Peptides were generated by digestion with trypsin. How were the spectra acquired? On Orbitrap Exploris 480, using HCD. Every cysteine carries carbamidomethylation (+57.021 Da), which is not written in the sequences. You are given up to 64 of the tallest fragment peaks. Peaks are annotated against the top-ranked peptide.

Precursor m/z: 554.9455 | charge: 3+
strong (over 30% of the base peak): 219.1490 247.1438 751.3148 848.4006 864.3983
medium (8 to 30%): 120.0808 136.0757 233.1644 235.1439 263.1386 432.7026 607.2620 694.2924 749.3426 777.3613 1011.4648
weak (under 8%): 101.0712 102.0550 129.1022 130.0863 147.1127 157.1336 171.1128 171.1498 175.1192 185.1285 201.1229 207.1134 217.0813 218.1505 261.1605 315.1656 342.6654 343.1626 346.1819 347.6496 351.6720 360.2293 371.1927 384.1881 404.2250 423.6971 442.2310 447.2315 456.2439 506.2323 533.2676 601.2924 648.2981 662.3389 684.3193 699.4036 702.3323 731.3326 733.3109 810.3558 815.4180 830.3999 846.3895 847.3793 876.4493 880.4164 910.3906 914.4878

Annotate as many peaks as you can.
  102.06 imm. E
  175.12 y1
  342.67 b6-H2O++
  343.16 b6-NH3++
  351.67 b6++
  404.23 y4
  533.27 y5
  601.29 b5
  648.30 y6
  684.32 b6-H2O
  702.33 b6
  731.33 y7-H2O
  749.34 y7
  815.42 b7
  830.40 y8-H2O
  914.49 b8

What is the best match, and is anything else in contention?
RIGCNTLVTDESAAR
Posterior probability: 0.99

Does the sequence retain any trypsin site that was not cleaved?
Uncut after R1; total 1.

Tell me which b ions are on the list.
b5, b6, b7 and b8.

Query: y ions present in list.
y1, y4, y5, y6 and y7.